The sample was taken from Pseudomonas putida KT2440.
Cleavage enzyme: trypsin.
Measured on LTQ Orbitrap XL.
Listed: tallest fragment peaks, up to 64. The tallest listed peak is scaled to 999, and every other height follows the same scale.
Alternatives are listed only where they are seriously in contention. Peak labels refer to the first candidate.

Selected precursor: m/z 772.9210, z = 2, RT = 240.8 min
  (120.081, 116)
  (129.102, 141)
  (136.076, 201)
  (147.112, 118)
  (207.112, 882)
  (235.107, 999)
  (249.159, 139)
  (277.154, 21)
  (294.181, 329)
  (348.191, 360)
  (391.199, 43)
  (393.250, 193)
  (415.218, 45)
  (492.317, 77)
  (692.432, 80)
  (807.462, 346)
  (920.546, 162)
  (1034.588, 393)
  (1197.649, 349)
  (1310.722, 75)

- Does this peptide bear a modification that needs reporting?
  No.

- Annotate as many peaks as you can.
  imm(F) 120.081, y1-H2O 129.102, imm(Y) 136.076, y1 147.112, a2 207.112, b2 235.107, y2-NH3 277.154, y2 294.181, b3 348.191, int(LYN) 391.199, y3 393.250, int(DSLV) 415.218, y4 492.317, y6 692.432, y7 807.462, y8 920.546, y9 1034.588, y10 1197.649, y11 1310.722

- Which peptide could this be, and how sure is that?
  SFLYNIDSLVVFK
Est. probability: 0.99

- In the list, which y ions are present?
  y1, y2, y3, y4, y6, y7, y8, y9, y10 and y11.

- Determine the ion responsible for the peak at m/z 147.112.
  The signal at m/z 147.112 is annotated y1: the last residue (K), charge 1+.

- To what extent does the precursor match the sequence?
  Calc. m/z 772.9216, error -0.8 ppm.